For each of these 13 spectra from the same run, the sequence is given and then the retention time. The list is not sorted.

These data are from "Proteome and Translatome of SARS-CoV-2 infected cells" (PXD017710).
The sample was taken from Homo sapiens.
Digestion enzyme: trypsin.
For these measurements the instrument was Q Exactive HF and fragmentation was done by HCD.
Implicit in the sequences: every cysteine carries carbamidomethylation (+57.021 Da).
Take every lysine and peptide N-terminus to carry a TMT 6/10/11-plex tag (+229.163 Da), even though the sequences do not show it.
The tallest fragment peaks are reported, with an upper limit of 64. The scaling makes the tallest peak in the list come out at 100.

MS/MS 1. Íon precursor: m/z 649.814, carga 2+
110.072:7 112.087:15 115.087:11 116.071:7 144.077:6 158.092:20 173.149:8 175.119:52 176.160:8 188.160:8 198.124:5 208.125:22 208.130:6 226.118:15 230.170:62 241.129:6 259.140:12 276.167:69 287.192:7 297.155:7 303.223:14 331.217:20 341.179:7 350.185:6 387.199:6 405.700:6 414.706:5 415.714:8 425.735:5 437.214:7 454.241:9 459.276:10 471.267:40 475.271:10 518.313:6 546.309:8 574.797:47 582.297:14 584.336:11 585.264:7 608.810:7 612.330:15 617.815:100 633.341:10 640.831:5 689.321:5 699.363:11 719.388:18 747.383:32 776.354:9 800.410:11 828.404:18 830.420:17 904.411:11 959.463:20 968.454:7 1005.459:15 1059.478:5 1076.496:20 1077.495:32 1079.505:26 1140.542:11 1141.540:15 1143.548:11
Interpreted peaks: {"175.119": "y1 +R", "276.167": "y2 +T", "331.217": "b1 +T", "459.276": "b2 +Q", "546.309": "b3 +S", "633.341": "b4 +S", "747.383": "b5 +N", "158.092": "y1-NH3", "259.140": "y2-NH3", "387.199": "y3-H2O", "689.321": "y6-CH4SO", "776.354": "y7-CH4SO", "904.411": "y8-CH4SO", "830.420": "b6-CH4SO", "959.463": "b7-CH4SO", "1005.459": "b7-H2O", "303.223": "a1", "518.313": "a3", "719.388": "a5", "617.815": "precursor-CH4SO 2+", "112.087": "R-NH3 immonium", "230.170": "intact tag"}
Matches:
  TQSSNM(+15.99)ETR - near certain
Recorded at 7.9 min

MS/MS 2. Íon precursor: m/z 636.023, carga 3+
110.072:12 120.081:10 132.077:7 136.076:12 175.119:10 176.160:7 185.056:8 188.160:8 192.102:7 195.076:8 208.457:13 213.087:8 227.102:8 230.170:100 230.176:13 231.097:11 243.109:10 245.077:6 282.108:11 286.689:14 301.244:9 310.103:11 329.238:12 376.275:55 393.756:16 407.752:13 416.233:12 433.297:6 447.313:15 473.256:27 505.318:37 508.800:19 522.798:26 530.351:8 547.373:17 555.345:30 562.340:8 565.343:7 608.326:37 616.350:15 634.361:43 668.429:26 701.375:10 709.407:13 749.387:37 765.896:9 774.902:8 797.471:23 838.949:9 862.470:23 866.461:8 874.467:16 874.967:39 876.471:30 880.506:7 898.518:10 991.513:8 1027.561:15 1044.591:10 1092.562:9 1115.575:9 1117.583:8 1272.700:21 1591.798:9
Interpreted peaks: {"376.275": "y1 +K", "505.318": "y2 +E", "634.361": "y3 +E", "749.387": "y4 +D", "862.470": "y5 +L", "991.513": "y6 +E", "1092.562": "y7 +T", "329.238": "b1 +V", "286.689": "b3 2+ +SR", "407.752": "b5 2+ +LE", "1044.591": "b7 +TE", "522.798": "b7 2+", "1272.700": "b9 +LD", "701.375": "b10 2+ +E", "765.896": "b11 2+ +E", "616.350": "y3-H2O", "555.345": "b3-NH3", "668.429": "b4-NH3", "797.471": "b5-NH3", "898.518": "b6-NH3", "1027.561": "b7-NH3", "301.244": "a1", "213.087": "int ET-H2O", "231.097": "int ET", "245.077": "int DE", "230.170": "intact tag"}
Matches:
  VSRLETELDEEK - near certain
Recorded at 64.0 min

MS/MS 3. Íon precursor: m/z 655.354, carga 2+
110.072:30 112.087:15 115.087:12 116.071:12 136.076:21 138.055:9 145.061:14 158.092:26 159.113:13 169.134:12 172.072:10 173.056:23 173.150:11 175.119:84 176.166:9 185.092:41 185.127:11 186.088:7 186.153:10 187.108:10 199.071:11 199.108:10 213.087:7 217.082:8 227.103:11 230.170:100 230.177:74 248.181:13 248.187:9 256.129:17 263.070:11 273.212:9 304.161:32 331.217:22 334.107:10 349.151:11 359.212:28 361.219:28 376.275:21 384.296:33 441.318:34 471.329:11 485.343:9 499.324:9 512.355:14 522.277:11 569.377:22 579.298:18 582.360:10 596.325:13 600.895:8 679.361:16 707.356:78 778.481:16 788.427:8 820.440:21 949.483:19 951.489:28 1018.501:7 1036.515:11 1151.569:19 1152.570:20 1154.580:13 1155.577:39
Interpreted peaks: {"175.119": "y1 +R", "361.219": "y3 +SV", "788.427": "y7", "951.489": "y8 +Y", "359.212": "b1 +E", "522.277": "b2 +Y", "579.298": "b3 +G", "707.356": "b4 +Q", "820.440": "b5 +I", "949.483": "b6 +E", "1036.515": "b7 +S", "158.092": "y1-NH3", "1018.501": "b7-H2O", "331.217": "a1", "679.361": "a4", "349.151": "int YGQ", "112.087": "R-NH3 immonium", "136.076": "Y immonium", "230.170": "intact tag"}
Matches:
  EYGQIESVR - near certain
Recorded at 36.2 min

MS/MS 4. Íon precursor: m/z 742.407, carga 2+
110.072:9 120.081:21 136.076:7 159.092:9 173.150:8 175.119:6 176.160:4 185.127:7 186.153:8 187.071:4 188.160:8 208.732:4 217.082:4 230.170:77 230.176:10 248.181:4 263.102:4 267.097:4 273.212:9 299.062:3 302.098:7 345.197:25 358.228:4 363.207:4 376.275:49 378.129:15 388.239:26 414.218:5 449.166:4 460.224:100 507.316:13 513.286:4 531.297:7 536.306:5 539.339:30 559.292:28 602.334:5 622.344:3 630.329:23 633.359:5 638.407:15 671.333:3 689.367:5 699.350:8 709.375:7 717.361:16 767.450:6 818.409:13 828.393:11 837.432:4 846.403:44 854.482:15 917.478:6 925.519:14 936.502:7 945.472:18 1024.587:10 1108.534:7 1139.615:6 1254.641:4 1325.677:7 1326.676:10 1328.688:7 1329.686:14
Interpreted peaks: {"376.275": "y1 +K", "539.339": "y2 +Y", "638.407": "y3 +V", "767.450": "y4 +E", "854.482": "y5 +S", "925.519": "y6 +A", "1024.587": "y7 +V", "1139.615": "y8 +D", "345.197": "b1 +D", "460.224": "b2 +D", "559.292": "b3 +V", "630.329": "b4 +A", "717.361": "b5 +S", "846.403": "b6 +E", "945.472": "b7 +V", "1108.534": "b8 +Y", "699.350": "b5-H2O", "828.393": "b6-H2O", "531.297": "a3", "602.334": "a4", "689.367": "a5", "818.409": "a6", "917.478": "a7", "217.082": "int SE", "136.076": "Y immonium", "230.170": "intact tag"}
Matches:
  DDVASEVYK - near certain
Recorded at 52.2 min

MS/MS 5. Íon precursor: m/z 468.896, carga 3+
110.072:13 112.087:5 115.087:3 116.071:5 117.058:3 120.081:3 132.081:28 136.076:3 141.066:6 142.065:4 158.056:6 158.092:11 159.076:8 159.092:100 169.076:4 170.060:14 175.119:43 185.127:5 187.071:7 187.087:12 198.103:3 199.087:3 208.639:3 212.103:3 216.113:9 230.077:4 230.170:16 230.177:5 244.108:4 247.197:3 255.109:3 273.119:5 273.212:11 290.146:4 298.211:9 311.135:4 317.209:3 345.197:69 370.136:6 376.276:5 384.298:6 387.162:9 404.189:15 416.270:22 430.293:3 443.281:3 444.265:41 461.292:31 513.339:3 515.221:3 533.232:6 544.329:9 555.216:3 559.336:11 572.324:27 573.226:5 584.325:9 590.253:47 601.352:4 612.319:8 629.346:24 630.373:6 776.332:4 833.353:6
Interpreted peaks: {"175.119": "y1 +R", "290.146": "y2 +D", "404.189": "y3 +N", "533.232": "y4 +E", "590.253": "y5 +G", "776.332": "y6 +W", "833.353": "y7 +G", "345.197": "b1 +D", "444.265": "b2 +V", "572.324": "b3 +Q", "629.346": "b4 +G", "158.092": "y1-NH3", "273.119": "y2-NH3", "387.162": "y3-NH3", "515.221": "y4-H2O", "573.226": "y5-NH3", "612.319": "b4-NH3", "416.270": "a2", "544.329": "a3", "601.352": "a4", "159.076": "int GE-CO", "187.071": "int GE", "216.113": "int GW-CO", "230.077": "int ND", "244.108": "int GW", "112.087": "R-NH3 immonium", "159.092": "W immonium", "230.170": "intact tag"}
Matches:
  DVQGWGENDR - near certain
Recorded at 32.5 min

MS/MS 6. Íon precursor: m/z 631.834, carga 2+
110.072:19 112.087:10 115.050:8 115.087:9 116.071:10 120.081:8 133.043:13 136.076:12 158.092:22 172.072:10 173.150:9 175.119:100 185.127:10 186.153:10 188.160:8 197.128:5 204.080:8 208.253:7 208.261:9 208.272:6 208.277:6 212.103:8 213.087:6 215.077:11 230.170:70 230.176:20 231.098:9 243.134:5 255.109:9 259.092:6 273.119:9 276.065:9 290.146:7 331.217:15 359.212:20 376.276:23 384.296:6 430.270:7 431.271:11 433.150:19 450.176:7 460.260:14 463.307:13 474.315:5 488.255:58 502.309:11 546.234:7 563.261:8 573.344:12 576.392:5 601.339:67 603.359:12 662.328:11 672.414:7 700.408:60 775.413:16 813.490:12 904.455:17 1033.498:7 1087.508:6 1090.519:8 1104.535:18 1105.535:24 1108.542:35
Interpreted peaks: {"175.119": "y1 +R", "290.146": "y2 +D", "450.176": "y3 +C", "563.261": "y4 +I", "662.328": "y5 +V", "775.413": "y6 +I", "904.455": "y7 +E", "359.212": "b1 +E", "488.255": "b2 +E", "601.339": "b3 +I", "700.408": "b4 +V", "813.490": "b5 +I", "158.092": "y1-NH3", "273.119": "y2-NH3", "433.150": "y3-NH3", "546.234": "y4-NH3", "331.217": "a1", "460.260": "a2", "573.344": "a3", "672.414": "a4", "243.134": "int EI", "276.065": "int CD", "112.087": "R-NH3 immonium", "133.043": "C(cam) immonium", "230.170": "intact tag"}
Matches:
  EEIVICDR - near certain
Recorded at 45.4 min

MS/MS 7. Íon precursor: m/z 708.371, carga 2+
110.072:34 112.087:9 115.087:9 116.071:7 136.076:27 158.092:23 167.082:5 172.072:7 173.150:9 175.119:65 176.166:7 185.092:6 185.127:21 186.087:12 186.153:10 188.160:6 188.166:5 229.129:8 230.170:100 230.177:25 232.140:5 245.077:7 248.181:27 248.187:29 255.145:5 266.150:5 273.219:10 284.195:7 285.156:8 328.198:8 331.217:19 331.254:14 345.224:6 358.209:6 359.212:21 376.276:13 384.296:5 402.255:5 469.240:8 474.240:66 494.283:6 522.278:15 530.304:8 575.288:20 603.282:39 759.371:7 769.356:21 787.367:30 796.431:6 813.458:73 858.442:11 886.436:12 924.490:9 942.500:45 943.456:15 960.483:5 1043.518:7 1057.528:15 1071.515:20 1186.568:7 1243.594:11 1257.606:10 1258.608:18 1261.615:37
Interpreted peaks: {"175.119": "y1 +R", "345.224": "y3 +VA", "530.304": "y5 +GQ", "813.458": "y8 +PSV", "942.500": "y9 +E", "1057.528": "y10 +D", "359.212": "b1 +E", "474.240": "b2 +D", "603.282": "b3 +E", "787.367": "b5 +PS", "886.436": "b6 +V", "943.456": "b7 +G", "1071.515": "b8 +Q", "158.092": "y1-NH3", "229.129": "y2-NH3", "328.198": "y3-NH3", "796.431": "y8-NH3", "924.490": "y9-H2O", "769.356": "b5-H2O", "331.217": "a1", "575.288": "a3", "759.371": "a5", "858.442": "a6", "1043.518": "a8", "167.082": "int PS-H2O", "185.092": "int PS", "186.087": "int GQ", "245.077": "int DE", "285.156": "int VGQ", "469.240": "int PSVGQ", "112.087": "R-NH3 immonium", "230.170": "intact tag"}
Matches:
  EDEPSVGQVAR - near certain
Recorded at 27.1 min

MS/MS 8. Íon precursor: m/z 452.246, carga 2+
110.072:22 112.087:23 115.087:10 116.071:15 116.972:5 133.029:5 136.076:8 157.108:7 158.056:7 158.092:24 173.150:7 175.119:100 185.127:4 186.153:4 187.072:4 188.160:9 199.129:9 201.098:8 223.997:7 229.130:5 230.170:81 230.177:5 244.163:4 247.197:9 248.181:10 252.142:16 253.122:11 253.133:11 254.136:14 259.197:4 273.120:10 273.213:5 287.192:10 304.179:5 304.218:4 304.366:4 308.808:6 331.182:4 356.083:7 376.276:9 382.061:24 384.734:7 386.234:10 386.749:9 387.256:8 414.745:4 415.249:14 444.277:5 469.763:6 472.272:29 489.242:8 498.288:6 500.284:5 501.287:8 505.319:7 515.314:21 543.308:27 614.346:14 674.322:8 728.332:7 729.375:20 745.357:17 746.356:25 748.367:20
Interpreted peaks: {"175.119": "y1 +R", "489.242": "y5", "287.192": "b1 +G", "415.249": "b2 +Q", "472.272": "b3 +G", "543.308": "b4 +A", "614.346": "b5 +A", "729.375": "b6 +D", "157.108": "y1-H2O", "158.092": "y1-NH3", "273.120": "y2-NH3", "259.197": "a1", "387.256": "a2", "444.277": "a3", "515.314": "a4", "112.087": "R-NH3 immonium", "230.170": "intact tag"}
Matches:
  GQGAADR - near certain
Recorded at 6.5 min

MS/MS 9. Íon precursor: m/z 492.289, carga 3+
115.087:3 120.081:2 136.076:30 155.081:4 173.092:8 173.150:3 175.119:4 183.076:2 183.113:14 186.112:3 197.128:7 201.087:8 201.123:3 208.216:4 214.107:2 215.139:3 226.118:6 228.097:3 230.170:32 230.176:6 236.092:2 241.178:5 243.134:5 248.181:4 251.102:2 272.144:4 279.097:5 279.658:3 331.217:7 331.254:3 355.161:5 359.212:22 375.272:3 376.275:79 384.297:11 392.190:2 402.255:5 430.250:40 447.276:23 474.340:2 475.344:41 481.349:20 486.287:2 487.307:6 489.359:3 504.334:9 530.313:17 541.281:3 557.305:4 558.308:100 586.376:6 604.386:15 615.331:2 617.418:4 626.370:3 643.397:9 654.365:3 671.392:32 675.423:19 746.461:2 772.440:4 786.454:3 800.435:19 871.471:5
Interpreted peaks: {"376.275": "y1 +K", "475.344": "y2 +V", "604.386": "y3 +E", "675.423": "y4 +A", "359.212": "b1 +E", "430.250": "b2 +A", "558.308": "b3 +Q", "671.392": "b4 +L", "800.435": "b5 +E", "871.471": "b6 +A", "586.376": "y3-H2O", "786.454": "y5-H2O", "541.281": "b3-NH3", "654.365": "b4-NH3", "331.217": "a1", "402.255": "a2", "530.313": "a3", "643.397": "a4", "772.440": "a5", "486.287": "precursor-H2O 3+", "173.092": "int EA-CO", "183.076": "int EA-H2O", "201.087": "int EA", "215.139": "int LE-CO", "243.134": "int LE", "230.170": "intact tag"}
Matches:
  EAQLEAEVK - near certain
Recorded at 53.0 min

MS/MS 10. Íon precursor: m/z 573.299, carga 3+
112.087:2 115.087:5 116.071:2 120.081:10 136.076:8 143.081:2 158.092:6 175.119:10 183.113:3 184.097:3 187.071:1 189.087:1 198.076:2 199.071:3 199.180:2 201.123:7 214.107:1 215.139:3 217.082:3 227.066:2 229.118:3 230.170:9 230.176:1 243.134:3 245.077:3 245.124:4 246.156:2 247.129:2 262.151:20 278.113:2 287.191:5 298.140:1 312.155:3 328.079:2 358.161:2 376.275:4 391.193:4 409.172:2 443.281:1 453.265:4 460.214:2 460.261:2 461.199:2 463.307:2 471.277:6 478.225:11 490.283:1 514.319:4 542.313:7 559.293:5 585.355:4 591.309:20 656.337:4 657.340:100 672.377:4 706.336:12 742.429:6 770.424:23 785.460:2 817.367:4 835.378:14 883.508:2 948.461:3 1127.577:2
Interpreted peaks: {"175.119": "y1 +R", "262.151": "y2 +S", "391.193": "y3 +E", "478.225": "y4 +S", "591.309": "y5 +L", "706.336": "y6 +D", "835.378": "y7 +E", "948.461": "y8 +L", "287.191": "b1 +G", "471.277": "b3 +PS", "542.313": "b4 +A", "657.340": "b5 +D", "770.424": "b6 +L", "883.508": "b7 +L", "1127.577": "b9 +ED", "158.092": "y1-NH3", "245.124": "y2-NH3", "460.214": "y4-H2O", "461.199": "y4-NH3", "817.367": "y7-H2O", "453.265": "b3-H2O", "443.281": "a3", "514.319": "a4", "742.429": "a6", "183.113": "int LS-H2O", "187.071": "int AD", "189.087": "int SE-CO", "199.071": "int SE-H2O", "201.123": "int LS", "215.139": "int LE-CO", "217.082": "int SE", "227.066": "int ED-H2O", "229.118": "int DL", "243.134": "int LE", "245.077": "int ED", "358.161": "int LED", "112.087": "R-NH3 immonium", "230.170": "intact tag"}
Matches:
  GPSADLLEDLSESR - near certain
Recorded at 97.7 min

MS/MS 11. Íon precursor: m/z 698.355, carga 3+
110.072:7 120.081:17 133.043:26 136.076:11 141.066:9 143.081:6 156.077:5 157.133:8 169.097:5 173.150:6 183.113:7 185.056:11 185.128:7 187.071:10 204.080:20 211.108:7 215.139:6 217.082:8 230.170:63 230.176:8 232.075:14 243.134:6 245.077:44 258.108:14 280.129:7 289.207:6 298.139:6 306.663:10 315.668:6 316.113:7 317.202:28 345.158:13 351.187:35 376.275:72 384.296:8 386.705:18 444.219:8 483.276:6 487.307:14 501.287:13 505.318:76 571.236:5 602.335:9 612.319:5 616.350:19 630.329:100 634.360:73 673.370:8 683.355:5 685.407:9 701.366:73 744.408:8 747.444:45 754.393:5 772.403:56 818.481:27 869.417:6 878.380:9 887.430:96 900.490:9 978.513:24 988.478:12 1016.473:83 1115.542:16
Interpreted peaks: {"376.275": "y1 +K", "505.318": "y2 +E", "634.360": "y3 +E", "747.444": "y4 +L", "818.481": "y5 +A", "978.513": "y6 +C", "317.202": "b1 +S", "501.287": "b3 +PS", "630.329": "b4 +E", "701.366": "b5 +A", "772.403": "b6 +A", "887.430": "b7 +D", "1016.473": "b8 +E", "1115.542": "b9 +V", "487.307": "y2-H2O", "616.350": "y3-H2O", "483.276": "b3-H2O", "612.319": "b4-H2O", "683.355": "b5-H2O", "754.393": "b6-H2O", "869.417": "b7-H2O", "289.207": "a1", "602.335": "a4", "673.370": "a5", "744.408": "a6", "988.478": "a8", "143.081": "int AA", "157.133": "int AL-CO", "185.128": "int AL", "187.071": "int AD", "204.080": "int CA-CO", "215.139": "int LE-CO", "217.082": "int SE", "232.075": "int CA", "243.134": "int LE", "245.077": "int DE", "258.108": "int AAD", "316.113": "int ADE", "345.158": "int CAL", "571.236": "int PSEAAD", "133.043": "C(cam) immonium", "230.170": "intact tag"}
Matches:
  SPSEAADEVCALEEK - near certain
Recorded at 82.4 min

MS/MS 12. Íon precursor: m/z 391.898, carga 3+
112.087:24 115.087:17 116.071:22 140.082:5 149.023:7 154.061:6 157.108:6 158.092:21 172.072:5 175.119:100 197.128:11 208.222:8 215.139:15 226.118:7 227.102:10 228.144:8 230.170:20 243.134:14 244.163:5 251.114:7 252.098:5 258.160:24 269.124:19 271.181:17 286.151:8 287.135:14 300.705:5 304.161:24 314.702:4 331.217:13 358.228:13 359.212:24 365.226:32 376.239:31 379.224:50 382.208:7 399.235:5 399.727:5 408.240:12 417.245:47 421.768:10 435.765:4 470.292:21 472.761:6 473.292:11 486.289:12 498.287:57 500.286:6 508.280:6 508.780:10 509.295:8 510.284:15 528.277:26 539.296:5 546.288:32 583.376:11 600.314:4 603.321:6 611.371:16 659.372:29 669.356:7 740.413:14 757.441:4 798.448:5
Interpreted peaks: {"175.119": "y1 +R", "304.161": "y2 +E", "417.245": "y3 +I", "546.288": "y4 +E", "659.372": "y5 +L", "408.240": "y6 2+ +R", "359.212": "b1 +E", "258.160": "b2 2+ +R", "314.702": "b3 2+ +L", "757.441": "b4 +E", "379.224": "b4 2+", "435.765": "b5 2+ +I", "500.286": "b6 2+ +E", "157.108": "y1-H2O", "158.092": "y1-NH3", "286.151": "y2-H2O", "287.135": "y2-NH3", "399.235": "y3-H2O", "528.277": "y4-H2O", "798.448": "y6-NH3", "399.727": "y6-NH3 2+", "498.287": "b2-NH3", "611.371": "b3-NH3", "740.413": "b4-NH3", "331.217": "a1", "215.139": "int LE-CO", "243.134": "int LE", "112.087": "R-NH3 immonium", "230.170": "intact tag"}
Matches:
  ERLEIER - very likely
  ERLELER - long shot
Recorded at 21.3 min

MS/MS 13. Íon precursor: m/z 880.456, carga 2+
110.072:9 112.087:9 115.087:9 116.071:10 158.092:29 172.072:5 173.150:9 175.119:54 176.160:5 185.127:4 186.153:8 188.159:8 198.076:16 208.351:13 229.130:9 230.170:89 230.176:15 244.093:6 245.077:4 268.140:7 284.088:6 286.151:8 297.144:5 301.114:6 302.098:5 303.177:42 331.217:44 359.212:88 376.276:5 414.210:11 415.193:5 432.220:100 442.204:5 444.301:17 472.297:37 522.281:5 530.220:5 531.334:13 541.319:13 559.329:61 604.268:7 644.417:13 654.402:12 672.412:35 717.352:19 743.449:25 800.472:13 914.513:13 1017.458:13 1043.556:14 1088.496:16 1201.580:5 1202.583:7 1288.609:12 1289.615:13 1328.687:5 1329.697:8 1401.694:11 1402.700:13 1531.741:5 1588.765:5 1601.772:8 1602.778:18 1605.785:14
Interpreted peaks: {"175.119": "y1 +R", "303.177": "y3 +GA", "432.220": "y4 +E", "604.268": "y6 +GD", "717.352": "y7 +L", "1017.458": "y10 +GNE", "1088.496": "y11 +A", "1201.580": "y12 +L", "1288.609": "y13 +S", "1401.694": "y14 +L", "359.212": "b1 +E", "472.297": "b2 +L", "559.329": "b3 +S", "672.412": "b4 +L", "743.449": "b5 +A", "800.472": "b6 +G", "914.513": "b7 +N", "1043.556": "b8 +E", "1328.687": "b11 +LGD", "158.092": "y1-NH3", "229.130": "y2-NH3", "286.151": "y3-NH3", "414.210": "y4-H2O", "415.193": "y4-NH3", "530.220": "y5-NH3", "541.319": "b3-H2O", "654.402": "b4-H2O", "331.217": "a1", "444.301": "a2", "531.334": "a3", "644.417": "a4", "172.072": "int GN", "185.127": "int LA", "244.093": "int NE", "245.077": "int DE", "284.088": "int GDE-H2O", "301.114": "int GNE", "302.098": "int GDE", "112.087": "R-NH3 immonium", "230.170": "intact tag", "1202.583": "y12 13C", "1289.615": "y13 13C", "1329.697": "b11 13C", "1402.700": "y14 13C"}
Matches:
  ELSLAGNELGDEGAR - near certain
Recorded at 68.6 min